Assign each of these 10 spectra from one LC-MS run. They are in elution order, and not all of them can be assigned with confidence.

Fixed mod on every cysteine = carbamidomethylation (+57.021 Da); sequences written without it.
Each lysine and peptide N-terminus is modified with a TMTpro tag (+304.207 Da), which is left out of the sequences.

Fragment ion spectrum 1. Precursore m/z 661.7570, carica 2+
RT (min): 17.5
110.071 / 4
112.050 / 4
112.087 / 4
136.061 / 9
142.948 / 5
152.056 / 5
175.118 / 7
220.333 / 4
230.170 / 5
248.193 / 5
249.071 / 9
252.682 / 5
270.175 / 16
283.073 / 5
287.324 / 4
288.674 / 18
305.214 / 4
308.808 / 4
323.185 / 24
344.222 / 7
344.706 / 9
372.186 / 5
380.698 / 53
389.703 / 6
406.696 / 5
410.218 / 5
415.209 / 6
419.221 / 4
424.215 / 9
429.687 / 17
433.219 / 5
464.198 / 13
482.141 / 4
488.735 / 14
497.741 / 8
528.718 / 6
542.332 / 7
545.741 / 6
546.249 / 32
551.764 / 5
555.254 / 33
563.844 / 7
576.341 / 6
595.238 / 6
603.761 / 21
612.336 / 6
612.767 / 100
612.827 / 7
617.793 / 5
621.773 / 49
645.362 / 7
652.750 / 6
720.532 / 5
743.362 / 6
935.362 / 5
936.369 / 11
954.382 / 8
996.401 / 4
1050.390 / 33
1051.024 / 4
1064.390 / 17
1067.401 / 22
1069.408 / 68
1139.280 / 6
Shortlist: {"RDS(+79.97)DSEDD": "very high"}
Monoisotopic mass: 1321.4996 Da; Taxon: Mus musculus; Residues the ladder does not order: R1-D2, S3-D4, S5-E6
Fragment assignments: Imm-R-NH3 at 112.087, y2 at 249.071, cleaved tag at 305.214, b4-H3PO4^2+ at 380.698, b5-H3PO4^2+ at 424.215, b4^2+ at 429.687, b5-H2O^2+ at 464.198, b6-H3PO4^2+ at 488.735, b6-H2O^2+ at 528.718, b7-H3PO4^2+ at 546.249, b2 at 576.341, b7^2+ at 595.238, prec-H3PO4^2+ at 612.767, b3-H3PO4 at 645.362, prec-H2O^2+ at 652.750

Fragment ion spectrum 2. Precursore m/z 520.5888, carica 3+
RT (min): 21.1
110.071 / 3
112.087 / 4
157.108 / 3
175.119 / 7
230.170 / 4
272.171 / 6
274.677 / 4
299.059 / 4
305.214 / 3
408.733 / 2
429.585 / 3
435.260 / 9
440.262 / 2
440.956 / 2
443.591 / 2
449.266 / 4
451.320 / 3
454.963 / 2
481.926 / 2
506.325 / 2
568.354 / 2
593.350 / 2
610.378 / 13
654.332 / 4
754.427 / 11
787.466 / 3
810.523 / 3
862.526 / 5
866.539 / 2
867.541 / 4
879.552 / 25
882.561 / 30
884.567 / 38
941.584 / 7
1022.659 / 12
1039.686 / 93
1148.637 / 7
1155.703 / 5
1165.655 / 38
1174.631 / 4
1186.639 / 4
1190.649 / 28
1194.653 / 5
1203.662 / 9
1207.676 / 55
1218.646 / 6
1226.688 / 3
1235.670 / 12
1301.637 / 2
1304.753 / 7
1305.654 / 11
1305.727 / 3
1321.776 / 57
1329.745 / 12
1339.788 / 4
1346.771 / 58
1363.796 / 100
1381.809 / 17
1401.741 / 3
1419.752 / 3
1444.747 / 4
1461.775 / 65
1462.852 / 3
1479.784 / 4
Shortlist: {"SRHS(+79.97)PRLS(+79.97)R": "low", "S(+79.97)RHSPRLS(+79.97)R": "very low"}
Positional isomers that this scan does not fully resolve.
Taxon: Mus musculus
Fragment assignments (top candidate): Imm-H at 110.071, Imm-R-NH3 at 112.087, y1-H2O at 157.108, y1 at 175.119, b2^2+ at 274.677, cleaved tag at 305.214, y5-H3PO4 at 610.378, b4-H3PO4 at 754.427, a7 at 1190.649, b7 at 1218.646

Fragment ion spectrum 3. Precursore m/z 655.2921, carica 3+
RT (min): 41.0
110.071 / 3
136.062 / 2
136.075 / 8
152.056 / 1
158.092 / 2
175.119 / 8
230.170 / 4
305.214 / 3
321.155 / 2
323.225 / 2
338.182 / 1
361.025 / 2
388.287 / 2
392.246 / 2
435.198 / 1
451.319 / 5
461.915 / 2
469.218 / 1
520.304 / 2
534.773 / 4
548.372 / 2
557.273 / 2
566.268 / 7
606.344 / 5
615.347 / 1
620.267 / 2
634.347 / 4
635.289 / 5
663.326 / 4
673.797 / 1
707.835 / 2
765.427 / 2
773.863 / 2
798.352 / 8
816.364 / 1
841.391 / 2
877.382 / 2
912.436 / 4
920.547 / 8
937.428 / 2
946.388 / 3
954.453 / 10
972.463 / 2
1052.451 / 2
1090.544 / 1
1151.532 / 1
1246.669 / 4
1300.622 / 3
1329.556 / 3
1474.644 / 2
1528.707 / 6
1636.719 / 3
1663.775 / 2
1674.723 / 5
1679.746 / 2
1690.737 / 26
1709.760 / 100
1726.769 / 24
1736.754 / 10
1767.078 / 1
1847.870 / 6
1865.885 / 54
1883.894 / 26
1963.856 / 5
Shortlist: {"SQGGYDRYS(+79.97)GGNYR": "very high"}
Monoisotopic mass: 1962.8546 Da; Taxon: Mus musculus; Residues the ladder does not order: Y5-D6, Y8-S9, G10-N12
Fragment assignments: Imm-Y at 136.075, y1-NH3 at 158.092, y1 at 175.119, cleaved tag at 305.214, y2-NH3 at 321.155, y2 at 338.182, b1 at 392.246, y3-NH3 at 435.198, b2 at 520.304, b7^2+ at 534.773, y5 at 566.268, b4 at 634.347, y6-H3PO4 at 635.289, y12-H3PO4^2+ at 673.797, b11-H3PO4^2+ at 707.835, y7-H3PO4 at 798.352, b6 at 912.436, y8-H3PO4 at 954.453, b9-H3PO4 at 1300.622, y13-H3PO4 at 1474.644, b12-H3PO4 at 1528.707, prec at 1963.856

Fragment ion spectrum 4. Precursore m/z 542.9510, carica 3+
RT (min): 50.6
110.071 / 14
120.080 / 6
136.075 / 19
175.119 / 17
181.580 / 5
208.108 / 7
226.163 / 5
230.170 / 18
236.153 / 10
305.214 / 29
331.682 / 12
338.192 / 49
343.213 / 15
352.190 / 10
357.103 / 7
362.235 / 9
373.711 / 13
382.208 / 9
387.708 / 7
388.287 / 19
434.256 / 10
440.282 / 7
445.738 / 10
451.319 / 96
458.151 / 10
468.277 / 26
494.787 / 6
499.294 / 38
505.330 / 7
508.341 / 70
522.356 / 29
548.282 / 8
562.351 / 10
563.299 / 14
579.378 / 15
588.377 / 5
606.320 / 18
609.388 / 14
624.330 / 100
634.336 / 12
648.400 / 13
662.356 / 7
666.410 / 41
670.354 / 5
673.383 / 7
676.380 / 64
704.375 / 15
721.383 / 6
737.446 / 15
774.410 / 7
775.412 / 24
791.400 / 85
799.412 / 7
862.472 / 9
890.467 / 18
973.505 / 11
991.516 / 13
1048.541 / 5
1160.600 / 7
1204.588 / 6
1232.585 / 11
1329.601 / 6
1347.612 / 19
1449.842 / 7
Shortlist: {"YSS(+79.97)PAAGSAK": "moderate", "YS(+79.97)SPAAGSAK": "very low"}
Positional isomers that this scan does not fully resolve.
Taxon: Mus musculus
Fragment assignments (top candidate): Imm-Y at 136.075, y1^2+ at 226.163, cleaved tag at 305.214, a1 at 440.282, y1 at 451.319, b1 at 468.277, y2-NH3 at 505.330, y2 at 522.356, y3 at 609.388, b3-H3PO4 at 624.330, y4-H2O at 648.400, y4 at 666.410, b4-H3PO4 at 721.383, y5 at 737.446

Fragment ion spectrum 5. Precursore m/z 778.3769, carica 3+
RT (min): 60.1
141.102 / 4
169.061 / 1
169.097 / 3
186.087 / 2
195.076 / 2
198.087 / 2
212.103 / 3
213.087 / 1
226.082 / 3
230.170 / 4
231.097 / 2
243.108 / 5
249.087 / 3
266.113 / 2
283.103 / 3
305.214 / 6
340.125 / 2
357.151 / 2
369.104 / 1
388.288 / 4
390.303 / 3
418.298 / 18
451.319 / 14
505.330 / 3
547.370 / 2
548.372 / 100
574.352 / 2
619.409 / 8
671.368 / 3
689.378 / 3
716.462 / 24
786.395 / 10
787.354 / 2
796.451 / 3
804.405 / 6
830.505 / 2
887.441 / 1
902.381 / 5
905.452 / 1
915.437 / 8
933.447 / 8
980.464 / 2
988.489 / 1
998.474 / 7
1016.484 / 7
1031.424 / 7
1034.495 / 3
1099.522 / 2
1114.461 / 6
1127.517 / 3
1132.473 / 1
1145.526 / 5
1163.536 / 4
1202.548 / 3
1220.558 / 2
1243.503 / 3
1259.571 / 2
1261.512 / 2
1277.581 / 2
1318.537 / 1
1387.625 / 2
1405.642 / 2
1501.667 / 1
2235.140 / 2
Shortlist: {"LSS(+79.97)DDETEGGQNPAPK": "very high"}
Monoisotopic mass: 2332.1081 Da; Taxon: Mus musculus; Residues the ladder does not order: S3-D4, G10-Q11
Fragment assignments: internal PA-CO at 141.102, internal PA at 169.097, internal GQ at 186.087, internal NP at 212.103, internal ET-H2O at 213.087, internal ET at 231.097, internal QN at 243.108, cleaved tag at 305.214, internal GGQN at 357.151, a1 at 390.303, b1 at 418.298, y1 at 451.319, b2 at 505.330, y2 at 548.372, b3-H3PO4 at 574.352, y3 at 619.409, b4-H3PO4 at 689.378, y4 at 716.462, b4 at 787.354, b5-H3PO4 at 804.405, y5 at 830.505, b5 at 902.381, b6-H3PO4 at 933.447, b6 at 1031.424, b7-H3PO4 at 1034.495, b7-H2O at 1114.461, b7 at 1132.473, b8-H3PO4 at 1163.536, b9-H3PO4 at 1220.558, b8-H2O at 1243.503, b8 at 1261.512, b10-H3PO4 at 1277.581, b9 at 1318.537, b11-H3PO4 at 1405.642

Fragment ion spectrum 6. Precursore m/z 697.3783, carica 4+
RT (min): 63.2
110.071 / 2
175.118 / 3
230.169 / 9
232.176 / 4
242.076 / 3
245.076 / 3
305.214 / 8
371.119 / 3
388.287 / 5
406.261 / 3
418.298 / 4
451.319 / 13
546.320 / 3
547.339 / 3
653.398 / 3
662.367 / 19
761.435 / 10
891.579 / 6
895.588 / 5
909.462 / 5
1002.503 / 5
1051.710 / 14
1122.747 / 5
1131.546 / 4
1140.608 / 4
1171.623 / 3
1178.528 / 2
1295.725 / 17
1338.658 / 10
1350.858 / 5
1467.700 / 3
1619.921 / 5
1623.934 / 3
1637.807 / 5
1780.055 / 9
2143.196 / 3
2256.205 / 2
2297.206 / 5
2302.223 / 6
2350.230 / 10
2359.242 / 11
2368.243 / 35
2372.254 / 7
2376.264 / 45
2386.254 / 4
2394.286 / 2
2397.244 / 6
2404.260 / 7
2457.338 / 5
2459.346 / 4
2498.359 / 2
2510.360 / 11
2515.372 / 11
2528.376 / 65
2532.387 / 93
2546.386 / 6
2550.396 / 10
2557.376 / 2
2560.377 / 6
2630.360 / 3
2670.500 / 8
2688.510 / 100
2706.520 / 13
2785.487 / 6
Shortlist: {"TAS(+79.97)FSESRADEVAPAKK": "moderate", "TASFS(+79.97)ESRADEVAPAKK": "very low"}
Positional isomers that this scan does not fully resolve.
Taxon: Mus musculus
Fragment assignments (top candidate): cleaved tag at 305.214, b1 at 406.261, y1 at 451.319, b3-H3PO4 at 546.320, b6-H3PO4 at 909.462, y4 at 1051.710, y5 at 1122.747, b10-H3PO4 at 1338.658, y7 at 1350.858, b11-H3PO4 at 1467.700, b13-H3PO4 at 1637.807, y11 at 1780.055, y14 at 2143.196

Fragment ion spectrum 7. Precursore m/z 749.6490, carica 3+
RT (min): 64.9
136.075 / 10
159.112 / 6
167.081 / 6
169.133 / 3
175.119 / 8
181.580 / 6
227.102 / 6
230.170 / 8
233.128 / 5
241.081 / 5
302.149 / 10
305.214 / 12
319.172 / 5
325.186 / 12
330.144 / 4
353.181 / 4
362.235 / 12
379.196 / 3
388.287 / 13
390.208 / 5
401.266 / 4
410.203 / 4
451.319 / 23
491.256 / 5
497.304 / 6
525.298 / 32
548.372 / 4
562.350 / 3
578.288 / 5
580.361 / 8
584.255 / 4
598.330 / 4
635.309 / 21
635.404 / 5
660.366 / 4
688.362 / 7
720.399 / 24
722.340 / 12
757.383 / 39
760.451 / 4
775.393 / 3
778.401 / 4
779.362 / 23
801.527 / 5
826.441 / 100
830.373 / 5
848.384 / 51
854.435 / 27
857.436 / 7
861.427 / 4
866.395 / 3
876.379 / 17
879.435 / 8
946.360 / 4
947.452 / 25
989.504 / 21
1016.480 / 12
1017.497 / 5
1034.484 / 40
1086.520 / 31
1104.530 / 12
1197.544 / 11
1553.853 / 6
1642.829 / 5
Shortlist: {"GYYS(+79.97)PYSVS(+79.97)GSGSTAGSR": "very high"}
Monoisotopic mass: 2245.9255 Da; Taxon: Mus musculus; Residues the ladder does not order: S4-V8, G16-S17
Fragment assignments: Imm-Y at 136.075, y1 at 175.119, y3-NH3 at 302.149, cleaved tag at 305.214, y3 at 319.172, b1 at 362.235, y4 at 390.208, y5 at 491.256, a2 at 497.304, b2 at 525.298, y6 at 578.288, y7 at 635.309, a3 at 660.366, b3 at 688.362, y8 at 722.340, b4-H3PO4 at 757.383, y9 at 779.362, y10-H3PO4 at 848.384, b5-H3PO4 at 854.435, y10 at 946.360, y11-H3PO4 at 947.452, b6-H3PO4 at 1017.497, y12-H3PO4 at 1034.484, b7-H3PO4 at 1104.530, y13-H3PO4 at 1197.544

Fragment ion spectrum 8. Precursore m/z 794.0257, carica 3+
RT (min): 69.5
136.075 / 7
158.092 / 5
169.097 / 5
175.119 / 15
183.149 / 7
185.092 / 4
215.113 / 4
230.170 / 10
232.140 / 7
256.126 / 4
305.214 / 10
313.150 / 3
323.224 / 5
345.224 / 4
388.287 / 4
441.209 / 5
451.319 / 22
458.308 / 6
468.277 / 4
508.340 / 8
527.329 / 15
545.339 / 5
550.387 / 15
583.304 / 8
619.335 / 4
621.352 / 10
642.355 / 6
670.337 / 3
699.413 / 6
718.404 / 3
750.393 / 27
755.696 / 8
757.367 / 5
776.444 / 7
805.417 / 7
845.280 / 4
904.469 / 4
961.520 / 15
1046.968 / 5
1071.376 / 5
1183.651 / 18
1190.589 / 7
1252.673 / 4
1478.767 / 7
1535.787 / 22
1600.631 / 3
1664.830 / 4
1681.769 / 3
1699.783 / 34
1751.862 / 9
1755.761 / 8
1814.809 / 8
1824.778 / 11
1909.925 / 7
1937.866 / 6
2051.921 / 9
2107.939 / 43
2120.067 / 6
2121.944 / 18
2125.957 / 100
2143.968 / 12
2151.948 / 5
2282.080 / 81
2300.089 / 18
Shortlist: {"YDSSSTSSSDRYDS(+79.97)LLGR": "very high"}
Monoisotopic mass: 2379.0552 Da; Taxon: Mus musculus; Residues the ladder does not order: S5-D13
Fragment assignments: Imm-Y at 136.075, y1-NH3 at 158.092, y1 at 175.119, y2-NH3 at 215.113, y2 at 232.140, cleaved tag at 305.214, y3 at 345.224, y4 at 458.308, b1 at 468.277, y5-H3PO4 at 527.329, b2 at 583.304, y6-H3PO4 at 642.355, b3 at 670.337, b4 at 757.367, y7-H3PO4 at 805.417, y8-H3PO4 at 961.520, y16-H3PO4 at 1699.783, b13 at 1755.761, y17-H3PO4 at 1814.809, b14-H3PO4 at 1824.778, b15-H3PO4 at 1937.866

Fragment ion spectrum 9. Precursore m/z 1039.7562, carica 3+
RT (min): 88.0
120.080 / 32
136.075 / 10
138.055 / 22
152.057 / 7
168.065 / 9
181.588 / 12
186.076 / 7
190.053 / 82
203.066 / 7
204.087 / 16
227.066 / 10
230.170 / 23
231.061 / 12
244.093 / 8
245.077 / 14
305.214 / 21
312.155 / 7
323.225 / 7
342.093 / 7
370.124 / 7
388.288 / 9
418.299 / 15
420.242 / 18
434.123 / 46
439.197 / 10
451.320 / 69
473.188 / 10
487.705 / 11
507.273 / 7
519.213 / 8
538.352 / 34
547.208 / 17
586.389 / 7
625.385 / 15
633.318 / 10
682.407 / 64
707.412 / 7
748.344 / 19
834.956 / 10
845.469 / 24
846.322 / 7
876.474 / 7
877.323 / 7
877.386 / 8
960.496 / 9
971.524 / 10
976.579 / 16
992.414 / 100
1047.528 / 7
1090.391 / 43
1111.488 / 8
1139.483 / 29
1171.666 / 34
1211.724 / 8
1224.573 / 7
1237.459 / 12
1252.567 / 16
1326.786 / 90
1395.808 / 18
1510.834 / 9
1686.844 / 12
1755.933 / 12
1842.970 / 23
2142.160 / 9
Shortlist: {"DSGS(+79.97)DEDFLMEDDDDSDYGSSK": "high"}
Monoisotopic mass: 3116.2462 Da; Taxon: Mus musculus; Residues the ladder does not order: G3-D5, E6-D7, L9-D15
Fragment assignments: Imm-F at 120.080, Imm-Y at 136.075, internal DS at 203.066, internal DE-H2O at 227.066, internal DD at 231.061, internal DE at 245.077, cleaved tag at 305.214, b1 at 420.242, y1 at 451.320, b2 at 507.273, y2 at 538.352, y3 at 625.385, b4-H3PO4 at 633.318, y4 at 682.407, b5-H3PO4 at 748.344, y5 at 845.469, b5 at 846.322, b6-H3PO4 at 877.386, y6 at 960.496, b7-H3PO4 at 992.414, y7 at 1047.528, b7 at 1090.391, b8-H3PO4 at 1139.483, b8 at 1237.459, b9-H3PO4 at 1252.567

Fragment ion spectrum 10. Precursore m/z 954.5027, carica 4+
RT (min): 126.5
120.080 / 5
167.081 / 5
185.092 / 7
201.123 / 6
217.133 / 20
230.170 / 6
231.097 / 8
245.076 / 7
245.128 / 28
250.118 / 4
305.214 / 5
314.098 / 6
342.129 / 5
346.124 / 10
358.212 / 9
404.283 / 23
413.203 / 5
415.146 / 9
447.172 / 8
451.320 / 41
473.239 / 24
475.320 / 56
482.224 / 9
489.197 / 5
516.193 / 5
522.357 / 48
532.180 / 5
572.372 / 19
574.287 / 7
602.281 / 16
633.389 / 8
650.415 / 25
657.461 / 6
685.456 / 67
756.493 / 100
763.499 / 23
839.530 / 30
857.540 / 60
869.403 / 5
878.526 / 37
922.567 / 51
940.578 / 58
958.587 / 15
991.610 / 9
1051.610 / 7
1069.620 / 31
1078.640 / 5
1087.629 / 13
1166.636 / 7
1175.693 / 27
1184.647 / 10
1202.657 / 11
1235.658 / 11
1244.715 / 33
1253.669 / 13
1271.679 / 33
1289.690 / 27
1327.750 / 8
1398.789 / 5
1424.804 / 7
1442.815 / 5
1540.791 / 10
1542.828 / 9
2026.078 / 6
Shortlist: {"VAPLATTEDSLASIPFIDEPTS(+79.97)PSIDLQAK": "high"}
Monoisotopic mass: 3813.9826 Da; Taxon: Mus musculus; Residues the ladder does not order: L11-E19, P20-S22
Fragment assignments: Imm-F at 120.080, internal PS-H2O at 167.081, internal PS at 185.092, internal SL at 201.123, internal PF-CO at 217.133, internal TE at 231.097, internal ED at 245.076, internal PF at 245.128, cleaved tag at 305.214, internal DEP at 342.129, internal TED at 346.124, internal IPF at 358.212, b1 at 404.283, internal PSID at 413.203, internal TTED at 447.172, y1 at 451.320, internal PFID at 473.239, b2 at 475.320, y2 at 522.357, b3 at 572.372, internal PFIDE at 602.281, y3-NH3 at 633.389, y3 at 650.415, a4 at 657.461, b4 at 685.456, b5 at 756.493, y4 at 763.499, b6-H2O at 839.530, b6 at 857.540, y5 at 878.526, b7-H2O at 940.578, b7 at 958.587, y6 at 991.610, b8-H2O at 1069.620, y7 at 1078.640, b8 at 1087.629, y8 at 1175.693, b9-H2O at 1184.647, b9 at 1202.657, y9-H3PO4 at 1244.715, b10-H2O at 1271.679, b10 at 1289.690, y11-H3PO4 at 1442.815, y11 at 1540.791, b13-H2O at 1542.828

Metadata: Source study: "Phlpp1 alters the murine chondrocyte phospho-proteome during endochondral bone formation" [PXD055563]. The material is from Mus musculus. Enzyme: trypsin. Instrument | Orbitrap Fusion Lumos.